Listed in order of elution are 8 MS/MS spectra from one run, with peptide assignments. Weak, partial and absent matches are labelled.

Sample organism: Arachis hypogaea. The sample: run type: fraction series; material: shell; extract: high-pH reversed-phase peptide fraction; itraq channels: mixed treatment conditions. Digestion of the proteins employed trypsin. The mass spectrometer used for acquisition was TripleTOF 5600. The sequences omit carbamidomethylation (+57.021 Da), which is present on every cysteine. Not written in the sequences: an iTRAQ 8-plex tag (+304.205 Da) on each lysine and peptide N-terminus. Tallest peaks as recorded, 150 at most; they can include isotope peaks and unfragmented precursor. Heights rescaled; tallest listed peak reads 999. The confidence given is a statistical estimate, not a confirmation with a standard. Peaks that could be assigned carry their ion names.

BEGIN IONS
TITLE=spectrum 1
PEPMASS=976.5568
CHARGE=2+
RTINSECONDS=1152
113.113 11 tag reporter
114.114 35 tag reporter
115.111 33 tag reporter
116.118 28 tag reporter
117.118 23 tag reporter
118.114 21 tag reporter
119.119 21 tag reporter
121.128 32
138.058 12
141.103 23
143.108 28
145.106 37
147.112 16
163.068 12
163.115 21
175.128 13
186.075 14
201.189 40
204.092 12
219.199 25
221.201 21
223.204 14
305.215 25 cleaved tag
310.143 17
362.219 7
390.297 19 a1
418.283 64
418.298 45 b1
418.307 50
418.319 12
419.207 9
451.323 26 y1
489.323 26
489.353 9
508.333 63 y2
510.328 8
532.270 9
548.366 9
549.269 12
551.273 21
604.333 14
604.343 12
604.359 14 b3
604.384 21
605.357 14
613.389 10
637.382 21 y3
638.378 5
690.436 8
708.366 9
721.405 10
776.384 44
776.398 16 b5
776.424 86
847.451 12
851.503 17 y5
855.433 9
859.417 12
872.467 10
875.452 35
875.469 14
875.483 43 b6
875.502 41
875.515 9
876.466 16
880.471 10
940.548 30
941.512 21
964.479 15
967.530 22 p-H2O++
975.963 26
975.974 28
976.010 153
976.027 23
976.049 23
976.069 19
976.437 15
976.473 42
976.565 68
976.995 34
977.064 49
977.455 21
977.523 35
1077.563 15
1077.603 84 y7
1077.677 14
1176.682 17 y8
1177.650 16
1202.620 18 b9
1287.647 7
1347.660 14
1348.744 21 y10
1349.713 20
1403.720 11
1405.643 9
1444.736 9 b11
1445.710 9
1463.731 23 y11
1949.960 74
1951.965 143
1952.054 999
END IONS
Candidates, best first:
- IAN(+0.98)GDVPETIEGK: high, 90%
Modified residues: deamidation on N3 | Formula: C71[13C]14H142N20[15N]2O29 | Cleavages seen: 10 of 12 | Neutral mass: 1951.099 Da

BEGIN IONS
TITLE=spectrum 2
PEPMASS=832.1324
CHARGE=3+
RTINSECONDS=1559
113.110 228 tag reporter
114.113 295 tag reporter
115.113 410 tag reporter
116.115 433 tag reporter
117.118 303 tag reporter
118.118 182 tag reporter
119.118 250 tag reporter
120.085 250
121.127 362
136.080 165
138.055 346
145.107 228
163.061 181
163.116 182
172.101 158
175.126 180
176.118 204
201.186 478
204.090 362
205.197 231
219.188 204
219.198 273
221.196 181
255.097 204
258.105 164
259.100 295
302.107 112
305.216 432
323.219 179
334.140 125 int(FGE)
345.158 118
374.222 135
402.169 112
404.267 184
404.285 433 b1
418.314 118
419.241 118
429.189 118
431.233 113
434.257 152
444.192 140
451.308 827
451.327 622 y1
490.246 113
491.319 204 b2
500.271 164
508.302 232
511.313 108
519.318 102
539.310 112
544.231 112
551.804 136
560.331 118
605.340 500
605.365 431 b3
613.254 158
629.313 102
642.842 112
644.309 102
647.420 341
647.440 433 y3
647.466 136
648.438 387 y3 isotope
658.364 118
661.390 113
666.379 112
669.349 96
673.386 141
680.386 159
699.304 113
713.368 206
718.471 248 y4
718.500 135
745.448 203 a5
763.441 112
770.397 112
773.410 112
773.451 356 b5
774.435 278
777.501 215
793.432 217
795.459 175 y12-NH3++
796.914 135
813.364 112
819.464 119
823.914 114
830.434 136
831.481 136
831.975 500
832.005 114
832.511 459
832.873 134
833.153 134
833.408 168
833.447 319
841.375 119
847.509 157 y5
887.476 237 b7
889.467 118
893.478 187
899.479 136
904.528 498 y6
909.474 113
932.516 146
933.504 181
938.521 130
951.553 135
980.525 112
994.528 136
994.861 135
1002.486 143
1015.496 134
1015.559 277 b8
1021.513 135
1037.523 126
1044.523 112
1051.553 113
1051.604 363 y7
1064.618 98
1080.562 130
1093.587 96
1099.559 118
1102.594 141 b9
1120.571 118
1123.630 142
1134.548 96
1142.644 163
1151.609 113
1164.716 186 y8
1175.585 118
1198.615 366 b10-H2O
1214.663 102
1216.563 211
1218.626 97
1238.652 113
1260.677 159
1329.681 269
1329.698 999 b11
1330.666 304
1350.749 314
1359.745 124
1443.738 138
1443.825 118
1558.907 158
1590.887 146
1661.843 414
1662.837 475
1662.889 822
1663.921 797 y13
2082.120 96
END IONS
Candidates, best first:
- VSNPAGGQSNILFGEAPVK picked at isotope +1: very high, 99%
Modified residues: only the fixed ones | Formula: C97[13C]14H181N29[15N]2O33 | Cleavages seen: 15 of 18 | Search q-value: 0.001 | Neutral mass: 2493.375 Da (M+1 peak)

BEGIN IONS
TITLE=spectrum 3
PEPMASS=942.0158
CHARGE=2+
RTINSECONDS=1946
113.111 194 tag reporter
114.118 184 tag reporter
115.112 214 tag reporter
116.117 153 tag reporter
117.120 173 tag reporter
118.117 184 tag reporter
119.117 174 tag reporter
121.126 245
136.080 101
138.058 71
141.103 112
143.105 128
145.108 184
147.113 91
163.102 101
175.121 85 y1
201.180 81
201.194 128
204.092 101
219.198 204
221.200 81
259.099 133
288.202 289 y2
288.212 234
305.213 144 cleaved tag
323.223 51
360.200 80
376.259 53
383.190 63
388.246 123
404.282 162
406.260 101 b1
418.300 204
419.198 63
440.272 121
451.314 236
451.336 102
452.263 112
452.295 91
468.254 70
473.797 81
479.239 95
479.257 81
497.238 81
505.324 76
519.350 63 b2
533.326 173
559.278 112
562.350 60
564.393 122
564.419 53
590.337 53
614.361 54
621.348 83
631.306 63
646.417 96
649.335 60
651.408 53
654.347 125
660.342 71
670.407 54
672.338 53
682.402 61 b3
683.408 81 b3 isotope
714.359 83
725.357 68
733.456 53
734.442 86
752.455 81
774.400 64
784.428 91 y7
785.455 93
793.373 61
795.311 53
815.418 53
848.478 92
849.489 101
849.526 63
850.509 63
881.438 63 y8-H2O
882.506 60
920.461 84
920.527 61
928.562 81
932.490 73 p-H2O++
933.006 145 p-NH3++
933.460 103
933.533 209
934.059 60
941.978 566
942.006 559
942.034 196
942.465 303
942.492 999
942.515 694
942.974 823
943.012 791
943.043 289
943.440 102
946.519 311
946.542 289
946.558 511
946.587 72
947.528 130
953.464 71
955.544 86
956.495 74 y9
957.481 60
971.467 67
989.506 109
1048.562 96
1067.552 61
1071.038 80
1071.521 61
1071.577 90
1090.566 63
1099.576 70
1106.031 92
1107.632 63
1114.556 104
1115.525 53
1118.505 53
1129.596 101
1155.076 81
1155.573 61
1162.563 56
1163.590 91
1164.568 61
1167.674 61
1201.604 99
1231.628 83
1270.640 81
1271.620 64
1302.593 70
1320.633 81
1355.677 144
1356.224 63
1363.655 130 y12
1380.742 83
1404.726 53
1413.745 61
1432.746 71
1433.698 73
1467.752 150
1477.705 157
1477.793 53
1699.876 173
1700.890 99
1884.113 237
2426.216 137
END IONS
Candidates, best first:
- TLYMIGDNPAVDIR picked at isotope +1: low, 40%
Neutral mass: 1882.017 Da (M+1 peak)

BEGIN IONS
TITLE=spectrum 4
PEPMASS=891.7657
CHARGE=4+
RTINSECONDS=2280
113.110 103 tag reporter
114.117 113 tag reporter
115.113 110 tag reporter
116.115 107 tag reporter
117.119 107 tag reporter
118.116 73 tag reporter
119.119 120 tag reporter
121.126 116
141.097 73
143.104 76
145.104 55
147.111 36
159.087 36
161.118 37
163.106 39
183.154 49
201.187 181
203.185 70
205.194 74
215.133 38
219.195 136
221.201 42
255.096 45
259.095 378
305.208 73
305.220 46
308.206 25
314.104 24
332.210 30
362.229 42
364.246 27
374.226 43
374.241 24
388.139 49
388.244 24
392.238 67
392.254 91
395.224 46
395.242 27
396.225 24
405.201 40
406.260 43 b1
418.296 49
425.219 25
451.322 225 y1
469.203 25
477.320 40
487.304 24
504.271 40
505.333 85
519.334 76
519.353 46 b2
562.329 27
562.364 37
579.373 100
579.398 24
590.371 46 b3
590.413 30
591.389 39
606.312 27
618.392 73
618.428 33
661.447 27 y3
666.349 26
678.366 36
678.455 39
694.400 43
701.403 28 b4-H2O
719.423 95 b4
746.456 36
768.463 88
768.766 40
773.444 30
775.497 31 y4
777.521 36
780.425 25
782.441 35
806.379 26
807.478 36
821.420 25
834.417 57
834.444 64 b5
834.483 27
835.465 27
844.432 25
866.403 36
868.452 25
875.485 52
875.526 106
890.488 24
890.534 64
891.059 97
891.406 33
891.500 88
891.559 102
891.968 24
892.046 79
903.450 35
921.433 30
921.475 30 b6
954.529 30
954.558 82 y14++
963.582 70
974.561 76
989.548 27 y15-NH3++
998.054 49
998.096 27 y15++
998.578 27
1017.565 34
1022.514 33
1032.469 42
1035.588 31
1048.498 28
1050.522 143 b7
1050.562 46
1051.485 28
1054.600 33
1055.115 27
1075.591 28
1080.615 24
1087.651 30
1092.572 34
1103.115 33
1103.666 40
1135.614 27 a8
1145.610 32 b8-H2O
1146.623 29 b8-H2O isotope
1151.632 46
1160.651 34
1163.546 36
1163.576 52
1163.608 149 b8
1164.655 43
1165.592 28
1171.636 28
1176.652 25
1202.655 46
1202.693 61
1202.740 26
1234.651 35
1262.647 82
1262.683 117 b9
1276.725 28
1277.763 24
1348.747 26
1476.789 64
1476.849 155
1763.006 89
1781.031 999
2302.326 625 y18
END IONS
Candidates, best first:
- TLAEN(+0.98)SELVPPLSPGQEIIRPIENPIK: high, 90%
Modified residues: deamidation on N5 | Formula: C146[13C]14H267N39[15N]2O49 | Cleavages seen: 14 of 26 | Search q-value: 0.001 | Neutral mass: 3563.034 Da

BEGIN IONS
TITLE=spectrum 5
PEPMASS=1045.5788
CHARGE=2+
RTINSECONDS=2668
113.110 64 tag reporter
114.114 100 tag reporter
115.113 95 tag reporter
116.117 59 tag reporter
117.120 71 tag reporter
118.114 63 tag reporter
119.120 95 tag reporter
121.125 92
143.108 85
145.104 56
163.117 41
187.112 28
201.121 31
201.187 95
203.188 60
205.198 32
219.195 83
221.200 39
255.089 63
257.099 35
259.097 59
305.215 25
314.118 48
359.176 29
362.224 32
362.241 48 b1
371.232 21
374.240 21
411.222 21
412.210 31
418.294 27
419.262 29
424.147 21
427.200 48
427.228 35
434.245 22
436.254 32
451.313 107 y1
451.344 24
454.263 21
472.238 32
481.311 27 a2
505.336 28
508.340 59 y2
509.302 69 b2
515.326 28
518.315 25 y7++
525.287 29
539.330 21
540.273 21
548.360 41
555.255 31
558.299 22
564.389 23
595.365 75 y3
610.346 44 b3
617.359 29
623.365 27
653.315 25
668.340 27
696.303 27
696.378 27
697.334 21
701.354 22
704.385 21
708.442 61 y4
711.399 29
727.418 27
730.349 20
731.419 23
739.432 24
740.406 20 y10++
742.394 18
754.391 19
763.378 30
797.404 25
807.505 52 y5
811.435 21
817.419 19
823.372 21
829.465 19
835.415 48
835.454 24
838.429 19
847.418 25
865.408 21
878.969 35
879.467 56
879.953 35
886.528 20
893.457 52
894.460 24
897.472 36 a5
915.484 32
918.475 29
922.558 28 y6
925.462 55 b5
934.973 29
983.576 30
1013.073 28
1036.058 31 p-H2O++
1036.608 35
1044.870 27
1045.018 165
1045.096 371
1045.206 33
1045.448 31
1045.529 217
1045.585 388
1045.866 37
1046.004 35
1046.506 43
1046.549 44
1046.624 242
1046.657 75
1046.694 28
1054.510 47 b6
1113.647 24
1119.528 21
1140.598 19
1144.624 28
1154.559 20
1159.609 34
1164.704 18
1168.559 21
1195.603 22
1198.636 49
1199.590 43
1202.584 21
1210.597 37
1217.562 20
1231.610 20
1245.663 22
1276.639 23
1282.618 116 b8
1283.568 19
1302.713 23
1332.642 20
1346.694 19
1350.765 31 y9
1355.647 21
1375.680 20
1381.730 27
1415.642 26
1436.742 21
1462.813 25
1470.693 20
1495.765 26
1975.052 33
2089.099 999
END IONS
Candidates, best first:
- GFTEWELDVLSGK picked at isotope +1: very high, 99%
Modified residues: only the fixed ones | Formula: C82[13C]14H149N21[15N]2O28 | Cleavages seen: 12 of 12 | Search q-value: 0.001 | Neutral mass: 2089.143 Da (M+1 peak)

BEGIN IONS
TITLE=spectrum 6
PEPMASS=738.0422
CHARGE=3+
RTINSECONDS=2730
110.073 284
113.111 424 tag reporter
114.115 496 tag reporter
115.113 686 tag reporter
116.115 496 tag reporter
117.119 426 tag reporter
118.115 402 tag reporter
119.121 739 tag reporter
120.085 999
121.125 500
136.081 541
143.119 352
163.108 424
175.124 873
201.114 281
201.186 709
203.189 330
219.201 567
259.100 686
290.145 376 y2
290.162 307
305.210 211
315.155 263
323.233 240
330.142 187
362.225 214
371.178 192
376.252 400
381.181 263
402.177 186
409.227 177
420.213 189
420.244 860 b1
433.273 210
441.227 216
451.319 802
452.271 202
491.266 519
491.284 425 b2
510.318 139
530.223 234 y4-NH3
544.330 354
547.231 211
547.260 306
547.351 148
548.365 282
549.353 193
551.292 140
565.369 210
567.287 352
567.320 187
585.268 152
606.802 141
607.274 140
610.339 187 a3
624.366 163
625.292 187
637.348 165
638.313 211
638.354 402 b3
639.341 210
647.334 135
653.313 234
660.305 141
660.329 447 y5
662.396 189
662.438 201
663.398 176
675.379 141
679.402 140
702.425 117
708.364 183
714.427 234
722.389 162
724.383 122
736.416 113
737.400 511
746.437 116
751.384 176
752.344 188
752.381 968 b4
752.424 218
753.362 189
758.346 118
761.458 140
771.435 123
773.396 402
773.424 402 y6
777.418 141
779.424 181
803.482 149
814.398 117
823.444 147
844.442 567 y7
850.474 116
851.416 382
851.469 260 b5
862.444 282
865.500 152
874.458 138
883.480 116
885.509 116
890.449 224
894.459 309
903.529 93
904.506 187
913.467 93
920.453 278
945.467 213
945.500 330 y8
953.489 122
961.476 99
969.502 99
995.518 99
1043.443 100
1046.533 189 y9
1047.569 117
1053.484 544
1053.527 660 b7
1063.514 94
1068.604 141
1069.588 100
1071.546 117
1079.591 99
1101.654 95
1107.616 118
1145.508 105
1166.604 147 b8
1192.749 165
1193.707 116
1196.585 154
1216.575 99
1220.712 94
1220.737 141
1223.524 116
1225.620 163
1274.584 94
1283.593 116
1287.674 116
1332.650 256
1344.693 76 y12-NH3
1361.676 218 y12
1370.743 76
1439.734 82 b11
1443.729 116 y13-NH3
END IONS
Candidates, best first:
- DAFNVSDLTTALIQEN(+0.98)R: very high, 99%
Modified residues: deamidation on N16 | Formula: C88[13C]7H154N25[15N]O34 | Cleavages seen: 12 of 16 | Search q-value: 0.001 | Neutral mass: 2211.105 Da

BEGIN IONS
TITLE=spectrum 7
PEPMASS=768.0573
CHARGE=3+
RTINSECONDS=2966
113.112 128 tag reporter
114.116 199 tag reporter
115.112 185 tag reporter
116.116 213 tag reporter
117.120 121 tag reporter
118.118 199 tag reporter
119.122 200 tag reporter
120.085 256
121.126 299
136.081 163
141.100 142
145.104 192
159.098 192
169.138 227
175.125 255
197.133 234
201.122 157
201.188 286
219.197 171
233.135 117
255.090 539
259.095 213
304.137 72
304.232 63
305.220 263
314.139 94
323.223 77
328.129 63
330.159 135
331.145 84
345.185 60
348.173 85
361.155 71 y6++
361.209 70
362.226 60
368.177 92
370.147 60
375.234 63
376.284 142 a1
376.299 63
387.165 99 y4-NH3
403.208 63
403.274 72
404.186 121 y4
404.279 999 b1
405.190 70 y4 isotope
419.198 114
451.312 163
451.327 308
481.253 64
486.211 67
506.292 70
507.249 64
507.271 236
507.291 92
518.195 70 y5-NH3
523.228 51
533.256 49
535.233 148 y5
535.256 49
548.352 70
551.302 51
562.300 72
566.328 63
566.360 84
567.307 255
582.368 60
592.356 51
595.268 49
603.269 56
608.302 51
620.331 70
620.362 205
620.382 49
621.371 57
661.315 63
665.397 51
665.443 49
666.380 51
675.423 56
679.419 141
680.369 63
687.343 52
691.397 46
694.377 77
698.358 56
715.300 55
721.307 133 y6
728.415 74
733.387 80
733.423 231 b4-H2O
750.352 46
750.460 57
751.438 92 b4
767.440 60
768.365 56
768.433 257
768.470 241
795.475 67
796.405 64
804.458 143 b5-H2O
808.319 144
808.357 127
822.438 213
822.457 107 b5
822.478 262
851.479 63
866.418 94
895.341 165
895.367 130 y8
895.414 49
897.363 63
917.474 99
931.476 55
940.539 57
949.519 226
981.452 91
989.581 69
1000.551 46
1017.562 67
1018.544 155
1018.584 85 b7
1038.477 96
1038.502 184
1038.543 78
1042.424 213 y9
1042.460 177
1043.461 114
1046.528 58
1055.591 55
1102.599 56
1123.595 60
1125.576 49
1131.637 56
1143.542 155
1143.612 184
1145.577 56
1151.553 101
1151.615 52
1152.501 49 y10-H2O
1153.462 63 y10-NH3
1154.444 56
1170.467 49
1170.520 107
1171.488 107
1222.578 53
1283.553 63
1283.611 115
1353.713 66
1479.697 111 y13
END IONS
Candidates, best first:
- VPYSAPVIQFSSWMGGDR picked at isotope +1: high, 90%
- VPYSAPVIQ(+0.98)FSSWMGGDR: very low, 5%
The 1 Da shift has two readings: isotope or deamidation.
Modified residues: only the fixed ones | Formula: C98[13C]7H157N26[15N]O29S | Cleavages seen: 9 of 17 | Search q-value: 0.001 | Neutral mass: 2301.150 Da (M+1 peak)

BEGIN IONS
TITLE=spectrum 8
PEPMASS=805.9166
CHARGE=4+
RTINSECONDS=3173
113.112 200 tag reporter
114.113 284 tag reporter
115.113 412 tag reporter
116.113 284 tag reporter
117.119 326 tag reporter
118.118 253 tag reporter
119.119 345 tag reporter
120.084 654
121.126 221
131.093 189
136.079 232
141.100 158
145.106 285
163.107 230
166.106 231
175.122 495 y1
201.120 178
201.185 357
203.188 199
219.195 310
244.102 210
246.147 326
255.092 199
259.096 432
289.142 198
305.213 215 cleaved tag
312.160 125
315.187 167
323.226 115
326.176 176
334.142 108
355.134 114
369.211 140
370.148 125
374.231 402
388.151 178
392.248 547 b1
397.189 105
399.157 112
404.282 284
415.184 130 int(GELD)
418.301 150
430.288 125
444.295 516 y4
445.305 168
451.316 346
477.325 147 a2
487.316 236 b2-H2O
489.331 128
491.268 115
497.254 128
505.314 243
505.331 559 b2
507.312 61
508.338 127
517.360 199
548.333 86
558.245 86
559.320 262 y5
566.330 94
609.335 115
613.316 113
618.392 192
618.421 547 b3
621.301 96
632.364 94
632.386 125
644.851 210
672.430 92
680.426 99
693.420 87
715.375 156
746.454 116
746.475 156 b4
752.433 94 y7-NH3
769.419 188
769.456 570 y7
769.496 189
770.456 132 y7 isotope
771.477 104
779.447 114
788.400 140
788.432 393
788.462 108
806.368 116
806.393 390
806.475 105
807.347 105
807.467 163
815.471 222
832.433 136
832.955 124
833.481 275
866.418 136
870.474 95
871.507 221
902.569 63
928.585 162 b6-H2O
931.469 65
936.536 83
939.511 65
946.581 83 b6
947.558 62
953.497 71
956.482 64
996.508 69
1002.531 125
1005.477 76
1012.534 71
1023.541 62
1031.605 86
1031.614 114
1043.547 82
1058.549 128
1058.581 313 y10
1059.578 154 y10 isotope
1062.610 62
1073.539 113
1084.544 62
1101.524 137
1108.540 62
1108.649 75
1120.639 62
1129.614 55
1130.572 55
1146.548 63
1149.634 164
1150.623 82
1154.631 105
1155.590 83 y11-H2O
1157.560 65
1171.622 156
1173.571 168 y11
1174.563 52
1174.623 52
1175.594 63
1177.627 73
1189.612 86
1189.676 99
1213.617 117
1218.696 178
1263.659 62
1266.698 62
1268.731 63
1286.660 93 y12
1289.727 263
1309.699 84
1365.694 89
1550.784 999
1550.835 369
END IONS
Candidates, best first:
- SIIQSLNSNQGGELDALDGMTPLDAVVR picked at isotope +3: very low, 30%
- SIIQSLNSN(+0.98)QGGELDALDGMTPLDAVVR picked at isotope +2: very low, 30%
- SIIQSLN(+0.98)SNQGGELDALDGMTPLDAVVR picked at isotope +2: very low, 20%
- SIIQSLNSNQ(+0.98)GGELDALDGMTPLDAVVR picked at isotope +2: very low, 5%
The 1 Da shift has two readings: isotope or deamidation.
Neutral mass: 3219.637 Da (M+3 peak)